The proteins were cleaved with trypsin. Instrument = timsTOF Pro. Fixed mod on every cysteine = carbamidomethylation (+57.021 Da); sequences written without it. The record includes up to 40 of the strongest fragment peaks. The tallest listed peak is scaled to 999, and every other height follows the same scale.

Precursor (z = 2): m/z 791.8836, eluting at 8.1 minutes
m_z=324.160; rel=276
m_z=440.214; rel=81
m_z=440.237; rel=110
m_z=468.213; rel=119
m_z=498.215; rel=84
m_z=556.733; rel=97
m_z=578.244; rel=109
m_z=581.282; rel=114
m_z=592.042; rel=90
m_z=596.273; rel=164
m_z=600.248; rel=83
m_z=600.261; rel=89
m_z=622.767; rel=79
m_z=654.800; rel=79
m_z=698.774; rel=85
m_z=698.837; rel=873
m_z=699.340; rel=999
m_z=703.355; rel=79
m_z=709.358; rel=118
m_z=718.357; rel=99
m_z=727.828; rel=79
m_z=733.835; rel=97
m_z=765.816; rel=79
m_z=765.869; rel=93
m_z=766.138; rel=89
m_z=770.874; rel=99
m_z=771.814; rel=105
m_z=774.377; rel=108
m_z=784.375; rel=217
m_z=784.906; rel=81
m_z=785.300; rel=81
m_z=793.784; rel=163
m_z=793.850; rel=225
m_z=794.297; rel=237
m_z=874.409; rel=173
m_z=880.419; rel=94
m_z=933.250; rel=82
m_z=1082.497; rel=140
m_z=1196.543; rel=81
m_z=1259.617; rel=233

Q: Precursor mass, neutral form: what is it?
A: Mass (neutral) 1581.753 Da, computed as (m/z − 1.00728) × 2.

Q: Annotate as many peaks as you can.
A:
703.355  y6
874.409  y8
1259.617  y12
698.837  y13(2+)
324.160  b3
468.213  b5
596.273  b6
709.358  b7
880.419  b9
654.800  b13(2+)
699.340  y13(2+) iso1

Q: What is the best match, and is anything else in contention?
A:
1. SVHGSQLGNAEDLQK: confident, 99%

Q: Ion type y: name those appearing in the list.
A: y6, y8, y12 and y13.

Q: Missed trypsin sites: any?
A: No missed sites.

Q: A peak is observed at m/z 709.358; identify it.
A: At m/z 709.358 the ion is b7, which denotes the first 7 residues (SVHGSQL), charge 1+.